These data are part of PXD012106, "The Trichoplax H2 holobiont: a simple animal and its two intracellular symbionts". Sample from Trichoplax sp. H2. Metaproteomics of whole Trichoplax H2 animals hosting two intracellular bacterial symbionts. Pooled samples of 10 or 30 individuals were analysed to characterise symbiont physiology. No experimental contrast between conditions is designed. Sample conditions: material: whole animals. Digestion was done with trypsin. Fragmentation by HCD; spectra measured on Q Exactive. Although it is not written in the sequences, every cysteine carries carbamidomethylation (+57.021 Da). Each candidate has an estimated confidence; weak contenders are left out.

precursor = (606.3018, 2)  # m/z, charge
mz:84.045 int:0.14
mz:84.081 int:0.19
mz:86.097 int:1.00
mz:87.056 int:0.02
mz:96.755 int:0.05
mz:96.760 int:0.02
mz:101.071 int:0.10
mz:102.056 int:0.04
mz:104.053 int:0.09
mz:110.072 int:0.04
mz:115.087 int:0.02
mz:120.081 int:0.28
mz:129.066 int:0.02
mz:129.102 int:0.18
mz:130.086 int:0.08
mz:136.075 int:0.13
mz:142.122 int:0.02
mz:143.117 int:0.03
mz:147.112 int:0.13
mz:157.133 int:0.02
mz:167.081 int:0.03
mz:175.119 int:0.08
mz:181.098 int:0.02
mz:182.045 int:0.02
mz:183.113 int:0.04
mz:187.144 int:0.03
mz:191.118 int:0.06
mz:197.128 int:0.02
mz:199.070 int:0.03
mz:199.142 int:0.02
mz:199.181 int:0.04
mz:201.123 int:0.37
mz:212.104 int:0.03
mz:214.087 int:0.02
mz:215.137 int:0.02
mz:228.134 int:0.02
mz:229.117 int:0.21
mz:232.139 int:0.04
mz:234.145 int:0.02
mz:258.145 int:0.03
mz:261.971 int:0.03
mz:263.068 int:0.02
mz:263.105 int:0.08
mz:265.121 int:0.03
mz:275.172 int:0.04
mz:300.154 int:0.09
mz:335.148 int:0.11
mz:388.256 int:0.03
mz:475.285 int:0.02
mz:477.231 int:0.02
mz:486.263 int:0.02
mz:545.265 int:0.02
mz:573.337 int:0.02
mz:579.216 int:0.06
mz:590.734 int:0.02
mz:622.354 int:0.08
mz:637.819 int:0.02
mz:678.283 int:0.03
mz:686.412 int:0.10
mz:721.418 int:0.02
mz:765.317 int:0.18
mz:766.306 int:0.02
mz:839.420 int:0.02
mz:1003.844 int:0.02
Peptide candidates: {"IDDM(ox)VFSLQK": "high, 99%"}
Chemical formula: C53H86N12O18S | Calculated mass: 1210.5904 Da | Mass error: -1.1 ppm | Explained intensity: 62% | Bond coverage: 7 of 9 | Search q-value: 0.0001 | Neutral mass: 1210.589 Da | Residues whose order the peaks leave open: I1-D2, D3-M4
Peaks accounted for: {"immonium Q-NH3": 84.045, "immonium K-NH3": 84.081, "immonium L/I": 86.097, "immonium Q": 101.071, "immonium M": 104.053, "immonium F": 120.081, "y1-H2O": 129.102, "y1-NH3": 130.086, "y1": 147.112, "a2": 201.123, "b2": 229.117, "y2-NH3": 258.145, "internal-DM(ox)": 263.068, "y2": 275.172, "y3": 388.256, "y4": 475.285, "y5": 622.354, "y6": 721.418}
Probably co-isolated: DIAFSVEDCR/2 at m/z 606.27, with y1 175.119, b3 300.154, y2 335.148, y4 579.216, y5 678.283, y6 765.317